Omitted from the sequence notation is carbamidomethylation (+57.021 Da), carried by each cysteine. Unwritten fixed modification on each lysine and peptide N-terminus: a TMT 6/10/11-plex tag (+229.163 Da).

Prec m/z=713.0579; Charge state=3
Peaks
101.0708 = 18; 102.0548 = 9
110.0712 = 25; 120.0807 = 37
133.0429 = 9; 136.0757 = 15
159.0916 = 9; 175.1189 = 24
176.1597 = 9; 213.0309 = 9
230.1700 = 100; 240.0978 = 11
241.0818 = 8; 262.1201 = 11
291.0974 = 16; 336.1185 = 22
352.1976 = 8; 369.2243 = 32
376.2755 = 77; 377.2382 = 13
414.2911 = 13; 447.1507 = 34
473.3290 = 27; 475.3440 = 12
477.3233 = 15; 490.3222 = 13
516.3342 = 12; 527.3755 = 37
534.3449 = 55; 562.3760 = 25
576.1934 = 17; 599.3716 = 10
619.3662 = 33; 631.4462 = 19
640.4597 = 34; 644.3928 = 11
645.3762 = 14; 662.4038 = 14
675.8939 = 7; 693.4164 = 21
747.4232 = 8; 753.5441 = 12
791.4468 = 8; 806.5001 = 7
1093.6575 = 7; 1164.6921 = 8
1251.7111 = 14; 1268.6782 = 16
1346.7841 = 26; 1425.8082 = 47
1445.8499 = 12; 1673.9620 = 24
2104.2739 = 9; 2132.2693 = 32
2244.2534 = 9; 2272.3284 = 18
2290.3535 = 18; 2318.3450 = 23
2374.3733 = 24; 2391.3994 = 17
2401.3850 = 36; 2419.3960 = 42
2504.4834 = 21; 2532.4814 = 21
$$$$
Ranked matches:
1) QQLLQGYDMLMNPK [possible, 50%]
2) LGAQLEARRDDFCK [unlikely, 15%]
Peak annotations (best match):
m/z 101.07: Imm-Q
m/z 136.08: Imm-Y
m/z 230.17: cleaved tag
m/z 376.28: y1
m/z 473.33: y2
m/z 599.37: b3

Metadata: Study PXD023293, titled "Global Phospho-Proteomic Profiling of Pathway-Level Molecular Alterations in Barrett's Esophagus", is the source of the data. The sample analysed here came from Homo sapiens. Experimental condition: material: esophageal biopsy; multiplexed: Barrett's esophagus, paired adjacent normal and non-Barrett's control biopsies. Peptides were generated by digestion with trypsin. MS instrument: Q Exactive HF-X. Where isotope peaks gave a fragment's charge, it was converted to its singly charged m/z.